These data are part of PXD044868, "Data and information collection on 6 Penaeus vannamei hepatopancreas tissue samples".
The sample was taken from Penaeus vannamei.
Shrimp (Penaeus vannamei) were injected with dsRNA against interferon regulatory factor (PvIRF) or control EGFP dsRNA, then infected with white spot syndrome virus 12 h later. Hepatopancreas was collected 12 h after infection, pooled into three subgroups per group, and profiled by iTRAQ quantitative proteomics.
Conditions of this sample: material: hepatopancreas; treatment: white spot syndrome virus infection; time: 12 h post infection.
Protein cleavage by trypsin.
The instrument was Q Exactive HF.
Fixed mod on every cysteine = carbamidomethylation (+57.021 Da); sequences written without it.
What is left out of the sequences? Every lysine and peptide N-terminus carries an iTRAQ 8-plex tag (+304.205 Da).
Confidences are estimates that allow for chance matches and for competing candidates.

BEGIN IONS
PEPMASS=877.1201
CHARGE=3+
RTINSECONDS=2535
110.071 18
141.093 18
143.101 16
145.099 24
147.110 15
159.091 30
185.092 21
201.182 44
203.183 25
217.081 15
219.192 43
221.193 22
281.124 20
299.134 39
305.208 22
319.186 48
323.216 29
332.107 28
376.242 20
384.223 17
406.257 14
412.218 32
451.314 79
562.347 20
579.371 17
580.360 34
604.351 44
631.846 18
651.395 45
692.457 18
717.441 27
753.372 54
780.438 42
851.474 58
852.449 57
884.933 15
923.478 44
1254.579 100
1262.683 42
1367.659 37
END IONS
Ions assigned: y1 (451.314) | y2 (580.360) | y3 (651.395) | y4 (780.438) | y5 (851.474) | y9 (1262.683) | y9 2+ (631.846) | b1 (406.257) | b4 (753.372) | b5 (852.449) | b6 (923.478) | b9 (1254.579) | b10 (1367.659) | y2-H2O (562.347) | PS internal (185.092) | TD internal (217.081) | PSN-H2O internal (281.124) | PSN internal (299.134) | SED internal (332.107) | IPSN internal (412.218)
Assignment: TMTDVASEDIPSNLAEAEK - 0.99
Error: -1.1 ppm
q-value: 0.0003
Source protein: Spectrin beta chain (C7M84_024728, A0A423U089)
Position in protein: 1076-1094
Species: Penaeus vannamei
Neutral mass: 2628.338 Da
Order taken from the database: M2-D4, S7-D9, P11-L14